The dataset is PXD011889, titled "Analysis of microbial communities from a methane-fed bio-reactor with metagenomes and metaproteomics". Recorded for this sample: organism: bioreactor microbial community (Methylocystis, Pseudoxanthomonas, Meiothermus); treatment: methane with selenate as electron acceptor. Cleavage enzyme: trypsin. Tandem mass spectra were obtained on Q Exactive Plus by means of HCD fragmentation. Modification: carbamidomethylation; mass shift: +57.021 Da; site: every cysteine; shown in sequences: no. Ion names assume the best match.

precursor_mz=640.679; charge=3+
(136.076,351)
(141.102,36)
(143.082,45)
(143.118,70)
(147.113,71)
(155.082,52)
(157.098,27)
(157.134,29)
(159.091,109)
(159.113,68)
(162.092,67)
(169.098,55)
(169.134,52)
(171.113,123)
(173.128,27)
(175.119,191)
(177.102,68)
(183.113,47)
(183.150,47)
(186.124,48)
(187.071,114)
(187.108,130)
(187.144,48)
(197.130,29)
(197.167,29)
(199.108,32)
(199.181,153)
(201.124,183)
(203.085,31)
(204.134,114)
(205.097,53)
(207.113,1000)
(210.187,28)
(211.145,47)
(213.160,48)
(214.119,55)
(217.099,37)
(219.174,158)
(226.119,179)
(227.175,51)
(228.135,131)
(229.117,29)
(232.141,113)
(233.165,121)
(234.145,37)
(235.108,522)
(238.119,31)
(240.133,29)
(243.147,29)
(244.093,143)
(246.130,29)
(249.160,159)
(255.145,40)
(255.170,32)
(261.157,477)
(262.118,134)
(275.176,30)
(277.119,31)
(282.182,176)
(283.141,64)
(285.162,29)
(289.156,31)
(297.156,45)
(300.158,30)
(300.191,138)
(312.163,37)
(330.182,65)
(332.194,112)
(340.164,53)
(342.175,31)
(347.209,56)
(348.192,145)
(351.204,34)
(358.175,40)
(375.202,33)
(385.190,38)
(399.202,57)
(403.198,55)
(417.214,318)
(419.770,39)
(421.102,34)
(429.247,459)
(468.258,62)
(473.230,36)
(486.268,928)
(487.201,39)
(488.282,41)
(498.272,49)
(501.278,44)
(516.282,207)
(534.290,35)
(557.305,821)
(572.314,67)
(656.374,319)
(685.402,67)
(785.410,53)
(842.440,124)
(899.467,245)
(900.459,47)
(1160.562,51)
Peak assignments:
147.113	y(1) +K
204.134	y(2) +G
261.157	y(3) +G
332.194	y(4) +A
429.247	y(5) +P
486.268	y(6) +G
557.305	y(7) +A
656.374	y(8) +V
785.410	y(9) +E
842.440	y(10) +G
899.467	y(11) +G
1160.562	y(14) +GGF
235.108	b(2) +SF
348.192	b(3) +I
534.290	b(5) +SV
186.124	y(2)-H2O
187.108	y(2)-NH3
243.147	y(3)-H2O
217.099	b(2)-H2O
330.182	b(3)-H2O
417.214	b(4)-H2O
516.282	b(5)-H2O
207.113	a(2)
141.102	int PA-CO
143.118	int LG-CO
155.082	int GP
169.098	int PA
171.113	int LG
173.128	int IS-CO
177.102	int GF-CO
183.113	int IS-H2O
187.071	int GE
199.181	int IL-CO
201.124	int IS
205.097	int GF
213.160	int VI
226.119	int AGP
227.175	int IL
228.135	int LGG
229.117	int EV
244.093	int GGE
262.118	int GGF
282.182	int ISV-H2O
283.141	int GPAG
297.156	int AGPA
300.158	int EVA
300.191	int ISV
375.202	int LGGF
Best match: SFISVILGGFGGEVAGPAGGK
Confidence: 0.99
Calculated monoisotopic mass: 1919.0153 Da | Bond coverage: 15 of 20 | Measured neutral mass: 1919.015 Da | Order taken from the database: S1-F2, S4-V5, G8-F10